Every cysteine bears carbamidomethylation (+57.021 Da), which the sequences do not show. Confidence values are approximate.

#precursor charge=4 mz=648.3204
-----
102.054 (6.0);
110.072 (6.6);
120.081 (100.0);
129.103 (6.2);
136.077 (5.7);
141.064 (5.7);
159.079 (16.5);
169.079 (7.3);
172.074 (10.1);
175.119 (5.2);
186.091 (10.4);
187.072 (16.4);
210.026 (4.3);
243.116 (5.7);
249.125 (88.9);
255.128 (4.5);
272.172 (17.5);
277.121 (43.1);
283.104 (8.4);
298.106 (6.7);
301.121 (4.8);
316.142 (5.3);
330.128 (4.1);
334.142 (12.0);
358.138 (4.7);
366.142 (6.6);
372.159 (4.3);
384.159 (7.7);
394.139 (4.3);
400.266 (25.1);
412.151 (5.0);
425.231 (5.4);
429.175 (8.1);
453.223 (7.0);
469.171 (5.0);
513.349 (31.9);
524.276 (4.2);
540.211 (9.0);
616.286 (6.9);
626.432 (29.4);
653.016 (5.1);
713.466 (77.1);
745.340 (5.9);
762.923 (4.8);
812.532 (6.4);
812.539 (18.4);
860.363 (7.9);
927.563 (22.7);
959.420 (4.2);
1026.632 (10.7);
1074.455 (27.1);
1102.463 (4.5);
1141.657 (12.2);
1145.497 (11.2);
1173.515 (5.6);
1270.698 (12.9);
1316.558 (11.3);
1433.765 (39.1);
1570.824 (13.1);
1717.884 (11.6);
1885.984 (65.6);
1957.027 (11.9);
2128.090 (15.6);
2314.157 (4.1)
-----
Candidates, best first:
1. FEGEGNAPAFHYEDVDVSLIKPR (0.99)
PTMs: none; Calculated monoisotopic mass: 2589.2500 Da; Mass error: +1.0 ppm; Bonds covered: 19 of 22; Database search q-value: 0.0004; Organism: Bacillus thuringiensis
Peak identities:
- immonium F, 120.081
- a(2), 249.125
- y(6), 713.466
- y(16), 1885.984
- b(2), 277.121
- y(12), 1433.765
- y(4), 513.349
- y(5), 626.432
- y(3), 400.266
- y(8), 927.563
- y(2), 272.172
- internal-EG, 187.072
- y(19), 2128.090
- y(13), 1570.824
- y(11), 1270.698
- y(10), 1141.657
- b(3), 334.142
- y(17), 1957.027
- y(14), 1717.884
- y(9), 1026.632
- internal-GN, 172.074
- internal-PAFH, 453.223
- internal-PAFHY, 616.286
- immonium H, 110.072
- y(7), 812.532
- immonium E, 102.054
- immonium Y, 136.077
- y(1), 175.119
- y(17)+++, 653.016
- internal-GEGN, 358.138
- y(13)+++, 524.276
- internal-DVD, 330.128
- y(21), 2314.157

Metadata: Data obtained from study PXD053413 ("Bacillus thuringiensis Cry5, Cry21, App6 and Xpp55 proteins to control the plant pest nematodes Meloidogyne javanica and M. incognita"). Sampled organism(s): Bacillus thuringiensis. Digestion protease: trypsin. Note that the instrument was TripleTOF 6600.